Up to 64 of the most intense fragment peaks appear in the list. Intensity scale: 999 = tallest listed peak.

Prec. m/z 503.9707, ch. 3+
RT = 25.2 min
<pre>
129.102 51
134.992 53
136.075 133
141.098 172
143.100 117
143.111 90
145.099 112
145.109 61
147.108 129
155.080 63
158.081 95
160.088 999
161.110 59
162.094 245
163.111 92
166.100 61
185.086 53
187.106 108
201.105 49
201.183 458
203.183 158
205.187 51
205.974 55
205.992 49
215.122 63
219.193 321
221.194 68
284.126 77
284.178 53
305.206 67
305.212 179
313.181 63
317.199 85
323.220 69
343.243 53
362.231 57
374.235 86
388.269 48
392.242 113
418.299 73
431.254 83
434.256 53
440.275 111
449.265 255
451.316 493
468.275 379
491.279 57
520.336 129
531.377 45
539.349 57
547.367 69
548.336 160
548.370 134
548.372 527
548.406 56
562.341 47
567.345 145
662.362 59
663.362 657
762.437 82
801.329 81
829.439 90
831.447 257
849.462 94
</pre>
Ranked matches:
* [iTRAQ8plex]-SGVDVSLPK[iTRAQ8plex]	0.99
Error: -8.0 ppm
Share of listed intensity explained: 29%
Bonds covered: 8 of 8
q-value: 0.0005
Order not fixed by the main ion series: none
Peak assignments: whole tag at 305.212, b1 at 392.242, b2-H2O at 431.254, b2 at 449.265, y1 at 451.316, a3 at 520.336, b3 at 548.336, y2 at 548.370, b4 at 663.362, b5 at 762.437, b6-H2O at 831.447, b6 at 849.462

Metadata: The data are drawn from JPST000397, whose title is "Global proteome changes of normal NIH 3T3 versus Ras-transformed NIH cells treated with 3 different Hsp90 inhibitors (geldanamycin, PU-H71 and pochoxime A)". Organism(s): Mus musculus. Sample conditions: material: cultured fibroblast cells; time: 24 h treatment; medium: DMEM with 10% fetal bovine serum; mixed in run: normal NIH-3T3 and Ras-transformed NIH-3T3 cells treated with vehicle (DMSO), geldanamycin, PU-H71 or pochoxime A. Digestion of the proteins employed trypsin. What were the spectra measured on? TripleTOF 5600.